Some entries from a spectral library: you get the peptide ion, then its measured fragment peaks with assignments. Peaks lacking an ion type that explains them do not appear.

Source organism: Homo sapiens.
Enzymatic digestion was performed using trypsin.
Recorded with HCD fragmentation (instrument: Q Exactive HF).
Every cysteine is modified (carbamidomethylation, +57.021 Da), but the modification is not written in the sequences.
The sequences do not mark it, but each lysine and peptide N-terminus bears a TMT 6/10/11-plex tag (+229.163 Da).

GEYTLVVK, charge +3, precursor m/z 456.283
136.076 45 Imm-Y
187.144 1 int. TL-CO
215.139 2 int. TL
230.170 32 cleaved tag
287.191 6 b(1)
344.249 2 y(4)++
359.249 2 y(1)-NH3
376.275 59 y(1)
388.239 12 a(2)
416.234 100 b(2)
475.344 62 y(2)
551.303 16 a(3)
574.413 18 y(3)
579.298 34 b(3)
652.350 18 a(4)
662.335 33 b(4)-H2O
680.345 50 b(4)
687.497 2 y(4)
765.434 9 a(5)
775.419 3 b(5)-H2O
793.430 12 b(5)
Reliability: near certain, 99%

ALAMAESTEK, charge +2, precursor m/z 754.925
185.128 3 int. LA
203.085 3 int. AM
230.170 100 cleaved tag
273.212 24 a(1)
301.207 43 b(1)
376.276 33 y(1)
386.297 11 a(2)
414.291 43 b(2)
457.333 7 a(3)
485.329 48 b(3)
505.319 10 y(2)
588.376 4 a(4)
606.366 8 y(3)
616.369 32 b(4)
659.411 3 a(5)
687.406 19 b(5)
693.398 22 y(4)
788.454 4 a(6)
804.431 2 y(5)-H2O
816.449 19 b(6)
822.441 10 y(5)
875.488 2 a(7)
885.472 3 b(7)-H2O
893.478 17 y(6)
903.481 6 b(7)
986.518 4 b(8)-H2O
1024.519 12 y(7)
1095.556 12 y(8)
1133.573 4 b(9)
1208.639 6 y(9)
Reliability: near certain, 99%

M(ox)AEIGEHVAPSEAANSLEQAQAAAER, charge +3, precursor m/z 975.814
110.072 100 Imm-H
167.081 4 int. PS-H2O
175.119 10 y(1)
185.092 5 int. PS
230.170 7 cleaved tag
267.109 3 int. EH
288.119 3 int. SEA
296.124 5 int. PSE-H2O
314.134 5 int. PSE
324.130 4 int. GEH
375.199 4 y(3)
377.205 3 b(1)
385.172 7 int. APSE
446.235 4 y(4)
456.208 3 int. PSEAA
498.245 3 b(7)-H2O++
507.250 43 b(7)++
513.287 14 b(3)-CH4SO
517.273 5 y(5)
556.784 6 b(8)++
577.286 10 b(3)
592.303 5 b(9)++
626.371 8 b(4)-CH4SO
645.331 4 y(6)
683.392 11 b(5)-CH4SO
690.369 8 b(4)
716.368 7 y(7)
747.390 10 b(5)
812.435 57 b(6)-CH4SO
827.400 3 y(8)-NH3
844.426 10 y(8)
848.438 6 a(6)
876.433 59 b(6)
949.494 15 b(7)-CH4SO
973.469 10 y(9)
1013.492 8 b(7)
1048.562 9 b(8)-CH4SO
1086.553 6 y(10)
1112.560 3 b(8)
1119.600 5 b(9)-CH4SO
1173.585 9 y(11)
1183.598 3 b(9)
1287.629 8 y(12)
1358.666 7 y(13)
1429.703 5 y(14)
1645.779 3 y(16)
1742.831 12 y(17)
1813.870 4 y(18)
Reliability: near certain, 99%